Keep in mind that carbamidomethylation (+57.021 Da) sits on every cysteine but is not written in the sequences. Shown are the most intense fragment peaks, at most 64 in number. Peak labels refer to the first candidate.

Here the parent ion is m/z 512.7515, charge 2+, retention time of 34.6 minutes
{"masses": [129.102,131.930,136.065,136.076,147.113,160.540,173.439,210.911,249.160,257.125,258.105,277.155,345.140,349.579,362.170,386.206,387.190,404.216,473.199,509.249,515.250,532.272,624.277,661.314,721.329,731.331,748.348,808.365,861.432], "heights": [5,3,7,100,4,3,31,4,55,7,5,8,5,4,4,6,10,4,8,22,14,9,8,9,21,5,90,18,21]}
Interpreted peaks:
- y1 +K, 147.113
- y3 +QE, 404.216
- y4 +Q, 532.272
- y5 +E, 661.314
- y6 +S, 748.348
- y7 +L, 861.432
- b2 +YL, 277.155
- y1-H2O, 129.102
- y3-H2O, 386.206
- y3-NH3, 387.190
- y4-NH3, 515.250
- b6-H2O, 731.331
- a2, 249.160
- int. QQ, 257.125
- int. SEQ, 345.140
- int. SEQQ, 473.199
- immonium Y, 136.076
Ranking:
  YLSEQQEK: 0.99
Modified residues: none
Formula: C44H69N11O17
Error: +1.1 ppm
Bonds covered: 6 of 7
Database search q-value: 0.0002

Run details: Sampled organism(s): Mus musculus. Recorded for this sample: material: testis lysate; treatment: SLX/SLXL1 antibody immunoprecipitation. Cleaved with trypsin. Method used for fragmentation: HCD.